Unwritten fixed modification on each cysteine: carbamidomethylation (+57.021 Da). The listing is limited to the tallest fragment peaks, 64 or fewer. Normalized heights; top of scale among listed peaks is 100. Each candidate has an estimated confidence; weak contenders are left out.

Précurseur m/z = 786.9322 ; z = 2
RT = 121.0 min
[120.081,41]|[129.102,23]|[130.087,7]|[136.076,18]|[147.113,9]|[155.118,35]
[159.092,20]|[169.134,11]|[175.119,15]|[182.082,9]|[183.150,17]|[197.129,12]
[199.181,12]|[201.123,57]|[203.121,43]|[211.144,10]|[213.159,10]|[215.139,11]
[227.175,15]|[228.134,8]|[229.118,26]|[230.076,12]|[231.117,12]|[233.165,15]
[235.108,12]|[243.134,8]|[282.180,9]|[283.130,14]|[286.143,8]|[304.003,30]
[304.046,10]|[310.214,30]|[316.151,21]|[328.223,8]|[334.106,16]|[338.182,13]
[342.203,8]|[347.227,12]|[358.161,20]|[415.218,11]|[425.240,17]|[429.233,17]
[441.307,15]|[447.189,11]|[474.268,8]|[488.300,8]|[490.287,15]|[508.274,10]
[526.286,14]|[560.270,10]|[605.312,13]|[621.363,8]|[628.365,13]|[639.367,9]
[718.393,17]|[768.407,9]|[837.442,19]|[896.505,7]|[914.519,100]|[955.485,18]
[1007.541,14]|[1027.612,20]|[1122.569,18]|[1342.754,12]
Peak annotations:
y1 147.113
y4 490.287
y5 605.312
y6 718.393
y8 914.519
y9 1027.612
y11²⁺ 628.365
y12 1342.754
b2 231.117
y1-H2O 129.102
y1-NH3 130.087
y8-H2O 896.505
b8-H2O 837.442
a2 203.121
internal LPV 310.214
internal SDL 316.151
internal MSD 334.106
internal DLL 342.203
internal PVLD 425.240
internal SDLL 429.233
internal MSDL 447.189
internal PVLDT 526.286
internal PVLDTL 639.367
Hits:
  VMSDLLPVLDTLEK, very strong, 99%
Mods: none; Theoretical neutral mass: 1571.8480 Da; Precursor error: +1.1 ppm; Bond coverage: 8 of 13; Species: Helicobacter cinaedi

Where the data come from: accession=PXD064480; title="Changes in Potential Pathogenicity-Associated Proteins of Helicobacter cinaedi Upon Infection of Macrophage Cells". Sample from Helicobacter cinaedi CCUG 18818 = ATCC BAA-847. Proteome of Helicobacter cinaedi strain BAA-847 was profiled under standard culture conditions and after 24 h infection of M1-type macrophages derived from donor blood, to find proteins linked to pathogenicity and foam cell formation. The sample: strain: ATCC BAA-847. The proteins were cleaved with trypsin. The instrument in this experiment was Q Exactive HF.